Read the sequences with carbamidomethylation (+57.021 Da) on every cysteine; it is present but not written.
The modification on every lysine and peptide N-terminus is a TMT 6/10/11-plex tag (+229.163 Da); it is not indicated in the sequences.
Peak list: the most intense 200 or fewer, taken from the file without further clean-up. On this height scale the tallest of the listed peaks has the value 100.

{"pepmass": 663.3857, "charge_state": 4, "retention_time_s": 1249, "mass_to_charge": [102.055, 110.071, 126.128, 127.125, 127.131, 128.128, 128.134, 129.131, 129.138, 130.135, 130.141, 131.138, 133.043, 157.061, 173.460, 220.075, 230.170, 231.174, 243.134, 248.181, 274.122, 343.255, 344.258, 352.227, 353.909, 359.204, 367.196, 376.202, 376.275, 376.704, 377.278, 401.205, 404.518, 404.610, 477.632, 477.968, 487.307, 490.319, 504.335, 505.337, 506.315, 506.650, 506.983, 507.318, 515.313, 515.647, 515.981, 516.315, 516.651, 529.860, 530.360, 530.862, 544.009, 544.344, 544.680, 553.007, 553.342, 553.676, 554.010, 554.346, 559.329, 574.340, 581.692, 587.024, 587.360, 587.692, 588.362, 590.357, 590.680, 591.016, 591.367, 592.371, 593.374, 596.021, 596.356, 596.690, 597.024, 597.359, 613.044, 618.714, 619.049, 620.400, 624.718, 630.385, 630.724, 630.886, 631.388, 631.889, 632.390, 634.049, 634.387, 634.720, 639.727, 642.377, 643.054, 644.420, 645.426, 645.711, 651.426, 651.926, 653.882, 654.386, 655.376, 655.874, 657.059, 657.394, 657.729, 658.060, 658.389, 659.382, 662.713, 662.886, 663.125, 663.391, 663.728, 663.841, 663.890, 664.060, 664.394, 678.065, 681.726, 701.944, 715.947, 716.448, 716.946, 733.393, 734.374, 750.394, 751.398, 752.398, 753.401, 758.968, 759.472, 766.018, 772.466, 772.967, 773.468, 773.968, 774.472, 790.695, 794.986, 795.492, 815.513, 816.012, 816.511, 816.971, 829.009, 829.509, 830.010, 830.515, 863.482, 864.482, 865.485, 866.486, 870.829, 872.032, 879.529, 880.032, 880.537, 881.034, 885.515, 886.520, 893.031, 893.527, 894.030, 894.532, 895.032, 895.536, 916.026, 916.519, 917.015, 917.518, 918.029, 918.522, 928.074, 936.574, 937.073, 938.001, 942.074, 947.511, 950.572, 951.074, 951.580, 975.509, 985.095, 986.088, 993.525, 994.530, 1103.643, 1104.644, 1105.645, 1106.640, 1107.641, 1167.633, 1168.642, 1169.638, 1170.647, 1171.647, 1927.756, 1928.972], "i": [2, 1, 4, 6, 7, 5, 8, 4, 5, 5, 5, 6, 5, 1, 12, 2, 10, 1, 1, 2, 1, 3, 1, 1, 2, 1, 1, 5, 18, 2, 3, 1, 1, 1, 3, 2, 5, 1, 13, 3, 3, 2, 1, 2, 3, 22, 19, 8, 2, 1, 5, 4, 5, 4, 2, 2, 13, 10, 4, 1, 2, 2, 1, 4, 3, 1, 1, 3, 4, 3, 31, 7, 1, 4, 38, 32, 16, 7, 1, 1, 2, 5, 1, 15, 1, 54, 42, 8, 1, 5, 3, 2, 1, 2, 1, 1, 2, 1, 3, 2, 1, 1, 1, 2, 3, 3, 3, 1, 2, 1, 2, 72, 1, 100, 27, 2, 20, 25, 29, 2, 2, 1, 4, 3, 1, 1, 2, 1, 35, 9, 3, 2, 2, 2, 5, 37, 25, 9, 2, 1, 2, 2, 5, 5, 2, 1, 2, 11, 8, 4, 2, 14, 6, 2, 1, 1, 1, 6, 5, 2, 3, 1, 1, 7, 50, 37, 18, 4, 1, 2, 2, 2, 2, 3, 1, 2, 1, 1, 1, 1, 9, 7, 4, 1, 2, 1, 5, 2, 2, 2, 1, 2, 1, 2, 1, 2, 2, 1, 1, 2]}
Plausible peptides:
  KKDLEENIEICSQK (99%)
Calculated mass: 2649.5183 Da | Precursor mass error: -1.7 ppm | Matched intensity: 60% | Bonds covered: 10 of 13 | Measured neutral mass: 2649.514 Da | Order not fixed by the main ion series: K1-D3, L4-E5
Fragment assignments: 102.055 imm. E | 126.128 tag reporter | 127.125 tag reporter | 127.131 tag reporter | 128.128 tag reporter | 128.134 tag reporter | 129.131 tag reporter | 129.138 tag reporter | 130.135 tag reporter | 130.141 tag reporter | 131.138 tag reporter | 133.043 imm. C(cam) | 230.170 whole tag | 231.174 whole tag isotope | 243.134 int LE | 274.122 int IC | 353.909 b3+++ | 367.196 y4-H2O++ | 376.202 y4++ | 376.275 y1 | 376.704 y4++ isotope | 377.278 y1 isotope | 477.632 b6+++ | 477.968 b6+++ isotope | 487.307 y2-NH3 | 504.335 y2 | 505.337 y2 isotope | 515.647 b7+++ | 515.981 b7+++ isotope | 516.315 b7+++ 2nd isotope | 516.651 b7+++ 3rd isotope | 530.360 b3++ | 530.862 b3++ isotope | 553.342 b8+++ | 553.676 b8+++ isotope | 554.010 b8+++ 2nd isotope | 554.346 b8+++ 3rd isotope | 574.340 y3-NH3 | 591.367 y3 | 592.371 y3 isotope | 593.374 y3 2nd isotope | 596.356 b9+++ | 596.690 b9+++ isotope | 597.024 b9+++ 2nd isotope | 597.359 b9+++ 3rd isotope | 634.049 b10+++ | 634.387 b10+++ isotope | 634.720 b10+++ 2nd isotope | 651.426 b5++ | 651.926 b5++ isotope | 663.391 p++++ | 715.947 b6++ | 716.448 b6++ isotope | 716.946 b6++ 2nd isotope | 733.393 y4-H2O | 734.374 y4-NH3 | 751.398 y4 | 752.398 y4 isotope | 753.401 y4 2nd isotope | 772.967 b7++ | 773.468 b7++ isotope | 773.968 b7++ 2nd isotope | 774.472 b7++ 3rd isotope | 829.509 b8++ | 830.010 b8++ isotope | 830.515 b8++ 2nd isotope | 864.482 y5 | 865.485 y5 isotope | 866.486 y5 2nd isotope | 885.515 b9-NH3++ | 894.030 b9++ | 894.532 b9++ isotope | 895.032 b9++ 2nd isotope | 895.536 b9++ 3rd isotope | 950.572 b10++ | 951.074 b10++ isotope | 951.580 b10++ 2nd isotope | 975.509 y6-H2O | 993.525 y6 | 994.530 y6 isotope

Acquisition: This sample is of Homo sapiens origin. Conditions of this sample: material: sperm from semen; clinical group: normal. Proteins were digested with trypsin. Instrument: Orbitrap Fusion (fragmentation by HCD).